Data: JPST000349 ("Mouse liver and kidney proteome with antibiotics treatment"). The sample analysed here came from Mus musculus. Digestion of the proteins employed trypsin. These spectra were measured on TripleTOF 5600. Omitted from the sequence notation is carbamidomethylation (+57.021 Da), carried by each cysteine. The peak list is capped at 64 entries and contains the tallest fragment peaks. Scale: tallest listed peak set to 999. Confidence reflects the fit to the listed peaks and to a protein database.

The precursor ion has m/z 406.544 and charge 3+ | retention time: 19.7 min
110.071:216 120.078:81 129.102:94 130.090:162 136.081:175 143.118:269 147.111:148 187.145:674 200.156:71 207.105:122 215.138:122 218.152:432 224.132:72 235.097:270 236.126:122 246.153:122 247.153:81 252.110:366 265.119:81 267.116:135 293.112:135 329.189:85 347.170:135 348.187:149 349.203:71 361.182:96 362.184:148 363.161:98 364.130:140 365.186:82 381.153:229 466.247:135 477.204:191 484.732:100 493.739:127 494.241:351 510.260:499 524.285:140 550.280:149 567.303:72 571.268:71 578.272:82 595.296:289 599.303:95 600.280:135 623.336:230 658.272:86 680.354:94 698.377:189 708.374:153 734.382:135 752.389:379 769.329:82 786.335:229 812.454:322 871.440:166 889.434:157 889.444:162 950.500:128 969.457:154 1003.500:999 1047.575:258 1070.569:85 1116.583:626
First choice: TLNHEIYEAK
Certainty: 99%
Formula: C54H84N14O18
Theoretical neutral mass: 1216.6088 Da
Explained intensity: 57%
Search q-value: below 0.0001
From protein: Amine oxidase [flavin-containing] B (Maob, Q8BW75)
Protein positions: 249-258
Taxon: Mus musculus
Precursor neutral mass: 1216.610 Da
Order not shown by the fragments: none
Fragment annotation: 110.071 imm H; 129.102 y1-H2O; 130.090 y1-NH3; 147.111 y1; 187.145 a2; 215.138 b2; 218.152 y2; 252.110 int(NH); 329.189 b3; 381.153 int(NHE); 466.247 b4; 493.739 y8-NH3²⁺; 494.241 int(LNHE); 510.260 y4; 550.280 y9-NH3²⁺; 578.272 b5-NH3; 595.296 b5; 623.336 y5; 708.374 b6; 734.382 y6-H2O; 752.389 y6; 871.440 b7; 889.444 y7; 1003.500 y8; 1116.583 y9